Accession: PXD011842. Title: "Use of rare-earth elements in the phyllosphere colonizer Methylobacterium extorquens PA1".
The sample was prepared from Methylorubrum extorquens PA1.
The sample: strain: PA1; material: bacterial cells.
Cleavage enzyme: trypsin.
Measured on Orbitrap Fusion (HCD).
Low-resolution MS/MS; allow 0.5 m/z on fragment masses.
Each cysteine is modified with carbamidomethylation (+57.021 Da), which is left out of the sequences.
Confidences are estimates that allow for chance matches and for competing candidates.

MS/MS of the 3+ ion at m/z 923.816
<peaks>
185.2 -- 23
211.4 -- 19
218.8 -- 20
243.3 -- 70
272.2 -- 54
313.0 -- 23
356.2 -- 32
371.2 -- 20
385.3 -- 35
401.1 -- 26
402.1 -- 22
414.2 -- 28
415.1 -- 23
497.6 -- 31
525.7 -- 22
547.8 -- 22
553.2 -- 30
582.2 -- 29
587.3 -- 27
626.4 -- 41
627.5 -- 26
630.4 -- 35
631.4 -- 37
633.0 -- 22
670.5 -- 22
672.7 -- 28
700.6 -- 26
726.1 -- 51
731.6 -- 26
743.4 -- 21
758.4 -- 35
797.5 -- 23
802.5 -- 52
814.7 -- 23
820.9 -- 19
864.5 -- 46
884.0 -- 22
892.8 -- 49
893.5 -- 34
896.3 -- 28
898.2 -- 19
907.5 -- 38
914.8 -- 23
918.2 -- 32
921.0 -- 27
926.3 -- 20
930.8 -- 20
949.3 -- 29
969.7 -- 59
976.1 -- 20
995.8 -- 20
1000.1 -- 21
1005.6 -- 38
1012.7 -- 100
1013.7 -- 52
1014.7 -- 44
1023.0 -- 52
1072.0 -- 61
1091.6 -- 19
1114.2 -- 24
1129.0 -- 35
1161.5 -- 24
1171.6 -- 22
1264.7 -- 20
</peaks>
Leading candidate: EILACGVAPTGSVATGTATPIATGGMIPR, probability 0.90
Molecular formula: C118H201N33O39S2; Bonds covered: 9 of 28; Protein's organism: Methylorubrum extorquens; Stretches of unproven order: E1-I2, A4-C5, G6-V7, A8-T19, P20-I21, A22-T23, G24-M26, P28-R29
Marked peaks:
  1012.7 y10
  243.3 b2
  272.2 y2
  1013.7 y10 iso1
  802.5 y8
  626.4 b6-H2O
  630.4 y6
  385.3 y3
  356.2 b3
  918.2 precursor-H2O+++
  587.3 b5
  743.4 b7